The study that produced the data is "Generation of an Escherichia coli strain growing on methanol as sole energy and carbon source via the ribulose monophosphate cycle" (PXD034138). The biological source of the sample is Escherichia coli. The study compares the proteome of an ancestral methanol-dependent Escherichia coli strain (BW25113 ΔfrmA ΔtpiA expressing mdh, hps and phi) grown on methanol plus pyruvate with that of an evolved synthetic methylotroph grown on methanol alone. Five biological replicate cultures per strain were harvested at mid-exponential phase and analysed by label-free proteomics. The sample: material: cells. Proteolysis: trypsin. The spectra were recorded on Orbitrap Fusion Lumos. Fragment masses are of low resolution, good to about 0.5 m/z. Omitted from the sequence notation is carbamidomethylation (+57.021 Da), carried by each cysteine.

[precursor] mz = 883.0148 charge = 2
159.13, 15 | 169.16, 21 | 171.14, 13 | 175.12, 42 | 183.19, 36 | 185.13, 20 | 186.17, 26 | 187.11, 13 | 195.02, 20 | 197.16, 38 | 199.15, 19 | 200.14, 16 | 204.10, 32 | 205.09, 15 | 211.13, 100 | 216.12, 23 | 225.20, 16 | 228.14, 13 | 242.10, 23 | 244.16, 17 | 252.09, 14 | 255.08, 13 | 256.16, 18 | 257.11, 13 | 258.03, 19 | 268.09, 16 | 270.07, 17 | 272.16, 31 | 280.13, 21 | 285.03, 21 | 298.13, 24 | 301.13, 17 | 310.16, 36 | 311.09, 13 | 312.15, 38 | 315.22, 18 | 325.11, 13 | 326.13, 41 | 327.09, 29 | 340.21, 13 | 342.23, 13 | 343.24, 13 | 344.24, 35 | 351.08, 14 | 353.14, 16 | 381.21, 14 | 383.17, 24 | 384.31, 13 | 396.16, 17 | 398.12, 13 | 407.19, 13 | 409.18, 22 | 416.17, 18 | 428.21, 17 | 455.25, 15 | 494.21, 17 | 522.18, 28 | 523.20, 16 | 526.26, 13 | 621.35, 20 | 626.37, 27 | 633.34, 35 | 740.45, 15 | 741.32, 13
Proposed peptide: SKQLTAQAPVDPIVLGK
Est. probability: 90%
PTMs: none; Theoretical neutral mass: 1764.0145 Da; Share of listed intensity explained: 15%; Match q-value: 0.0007; Taxon: Escherichia coli; Residues whose order the peaks leave open: S1-K2, L4-D11, P12-I13, V14-L15, G16-K17
Identified fragments:
204.10	y2
416.17	y4
626.37	y6
216.12	b2
344.24	b3
199.15	b2-NH3
326.13	b3-H2O
740.45	b7-NH3